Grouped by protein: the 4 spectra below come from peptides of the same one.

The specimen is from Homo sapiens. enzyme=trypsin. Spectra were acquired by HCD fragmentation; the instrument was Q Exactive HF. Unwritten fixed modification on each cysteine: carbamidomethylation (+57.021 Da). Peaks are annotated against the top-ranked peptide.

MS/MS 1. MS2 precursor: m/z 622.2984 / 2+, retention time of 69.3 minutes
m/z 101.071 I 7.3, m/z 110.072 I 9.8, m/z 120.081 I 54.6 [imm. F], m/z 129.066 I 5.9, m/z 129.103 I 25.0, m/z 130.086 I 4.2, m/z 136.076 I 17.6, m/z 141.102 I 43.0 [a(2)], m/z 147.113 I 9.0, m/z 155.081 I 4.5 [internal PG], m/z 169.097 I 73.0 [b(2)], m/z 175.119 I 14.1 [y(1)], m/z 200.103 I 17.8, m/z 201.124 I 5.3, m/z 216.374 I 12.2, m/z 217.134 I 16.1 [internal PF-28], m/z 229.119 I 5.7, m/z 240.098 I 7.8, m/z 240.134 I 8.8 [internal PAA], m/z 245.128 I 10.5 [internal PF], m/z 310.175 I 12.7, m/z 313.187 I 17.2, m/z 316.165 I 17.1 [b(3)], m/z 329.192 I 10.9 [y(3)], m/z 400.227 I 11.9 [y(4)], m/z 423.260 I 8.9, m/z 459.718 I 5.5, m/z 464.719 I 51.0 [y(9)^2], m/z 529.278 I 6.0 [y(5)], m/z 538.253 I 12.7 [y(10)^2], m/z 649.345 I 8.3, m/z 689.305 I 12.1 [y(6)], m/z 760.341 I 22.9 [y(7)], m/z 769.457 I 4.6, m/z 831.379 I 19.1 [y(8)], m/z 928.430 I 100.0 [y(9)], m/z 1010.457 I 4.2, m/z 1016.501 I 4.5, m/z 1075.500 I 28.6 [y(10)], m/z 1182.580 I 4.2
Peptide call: APFPAACEAPGR
Confidence in the match: 0.99
Lower-ranked matches: none in contention

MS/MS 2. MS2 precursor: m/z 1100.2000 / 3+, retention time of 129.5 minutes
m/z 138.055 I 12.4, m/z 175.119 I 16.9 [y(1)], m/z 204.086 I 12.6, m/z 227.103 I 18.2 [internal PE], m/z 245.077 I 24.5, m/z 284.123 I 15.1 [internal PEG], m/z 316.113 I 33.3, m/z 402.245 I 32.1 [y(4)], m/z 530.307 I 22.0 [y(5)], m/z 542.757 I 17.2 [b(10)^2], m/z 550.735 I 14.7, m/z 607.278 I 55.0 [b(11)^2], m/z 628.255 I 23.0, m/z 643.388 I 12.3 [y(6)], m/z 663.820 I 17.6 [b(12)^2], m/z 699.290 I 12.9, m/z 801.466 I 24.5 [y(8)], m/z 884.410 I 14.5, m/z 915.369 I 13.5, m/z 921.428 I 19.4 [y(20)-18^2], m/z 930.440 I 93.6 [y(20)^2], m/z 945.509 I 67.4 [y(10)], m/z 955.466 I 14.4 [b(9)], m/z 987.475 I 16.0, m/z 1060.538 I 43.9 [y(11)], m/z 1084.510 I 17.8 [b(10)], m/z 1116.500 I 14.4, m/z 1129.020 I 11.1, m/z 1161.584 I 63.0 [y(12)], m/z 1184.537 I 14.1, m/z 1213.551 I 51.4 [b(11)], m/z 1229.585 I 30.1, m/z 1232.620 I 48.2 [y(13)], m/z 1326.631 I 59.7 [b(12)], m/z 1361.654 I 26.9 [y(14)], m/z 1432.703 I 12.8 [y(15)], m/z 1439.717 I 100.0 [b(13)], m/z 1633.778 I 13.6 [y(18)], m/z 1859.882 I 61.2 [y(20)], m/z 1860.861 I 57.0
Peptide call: LPHNATTGYEELLPEGGSAEATDGSGTLQGGLR
Confidence in the match: 0.99
Lower-ranked matches: none in contention

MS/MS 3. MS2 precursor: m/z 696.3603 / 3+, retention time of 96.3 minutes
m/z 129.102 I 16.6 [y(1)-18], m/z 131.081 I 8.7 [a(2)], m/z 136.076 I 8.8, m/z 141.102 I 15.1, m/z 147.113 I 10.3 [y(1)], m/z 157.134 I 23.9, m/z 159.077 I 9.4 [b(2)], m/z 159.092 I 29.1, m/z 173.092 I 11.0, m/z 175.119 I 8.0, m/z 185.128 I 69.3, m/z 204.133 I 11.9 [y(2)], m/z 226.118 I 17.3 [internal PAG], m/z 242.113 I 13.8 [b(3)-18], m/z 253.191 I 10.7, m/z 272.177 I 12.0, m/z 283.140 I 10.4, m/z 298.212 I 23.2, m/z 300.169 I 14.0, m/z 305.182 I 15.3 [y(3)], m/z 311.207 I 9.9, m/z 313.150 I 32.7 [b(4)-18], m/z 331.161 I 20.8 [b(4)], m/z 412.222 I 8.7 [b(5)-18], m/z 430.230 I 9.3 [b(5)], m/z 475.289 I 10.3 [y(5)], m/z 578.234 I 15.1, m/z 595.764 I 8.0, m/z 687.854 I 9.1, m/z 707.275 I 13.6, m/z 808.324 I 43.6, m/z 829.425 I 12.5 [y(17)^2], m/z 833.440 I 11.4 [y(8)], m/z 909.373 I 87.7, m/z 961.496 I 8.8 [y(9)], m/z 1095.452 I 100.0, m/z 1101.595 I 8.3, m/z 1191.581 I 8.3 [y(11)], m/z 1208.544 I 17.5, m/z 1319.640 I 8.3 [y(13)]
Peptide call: SATAVPAGLGATEQTQEGLTGK
Confidence in the match: 0.99
Lower-ranked matches: none in contention
Apparently also in the isolation window: IAIWTTECENR (2+, m/z 696.83): y(1) 175.12, b(2) 185.13, b(3) 298.21, y(4) 578.23, y(5) 707.28, y(6) 808.32, y(7) 909.37, y(8) 1095.45, y(9) 1208.54

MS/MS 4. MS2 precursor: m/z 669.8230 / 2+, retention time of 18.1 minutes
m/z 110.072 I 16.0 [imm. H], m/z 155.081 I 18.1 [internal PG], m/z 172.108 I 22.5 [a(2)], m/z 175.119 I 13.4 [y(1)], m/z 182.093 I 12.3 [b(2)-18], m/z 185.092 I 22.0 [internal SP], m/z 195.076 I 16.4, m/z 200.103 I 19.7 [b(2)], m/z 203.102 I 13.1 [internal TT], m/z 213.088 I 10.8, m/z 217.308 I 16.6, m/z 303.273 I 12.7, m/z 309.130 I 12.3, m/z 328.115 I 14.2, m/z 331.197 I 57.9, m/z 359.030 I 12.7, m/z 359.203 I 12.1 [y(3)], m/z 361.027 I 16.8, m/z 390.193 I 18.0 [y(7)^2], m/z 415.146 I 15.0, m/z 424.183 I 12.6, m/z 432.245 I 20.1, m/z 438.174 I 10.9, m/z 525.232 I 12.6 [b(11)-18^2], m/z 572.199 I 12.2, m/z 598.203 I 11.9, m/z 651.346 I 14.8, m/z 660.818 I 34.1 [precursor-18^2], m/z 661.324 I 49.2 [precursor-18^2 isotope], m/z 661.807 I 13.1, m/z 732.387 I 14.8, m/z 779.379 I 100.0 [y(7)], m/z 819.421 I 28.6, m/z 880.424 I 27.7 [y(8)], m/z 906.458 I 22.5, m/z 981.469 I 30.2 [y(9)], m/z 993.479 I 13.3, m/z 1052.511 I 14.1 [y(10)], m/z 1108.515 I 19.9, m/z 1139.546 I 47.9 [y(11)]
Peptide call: QASATTPGHESPR
Confidence in the match: 0.99
Lower-ranked matches: none in contention
Apparently also in the isolation window: ETDSSSASAATPSK (2+, m/z 669.81): y(3) 331.20, y(4) 432.25, y(8) 732.39, y(9) 819.42, y(10) 906.46, y(11) 993.48, y(12) 1108.52

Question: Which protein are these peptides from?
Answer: Protein bassoon (BSN, Q9UPA5).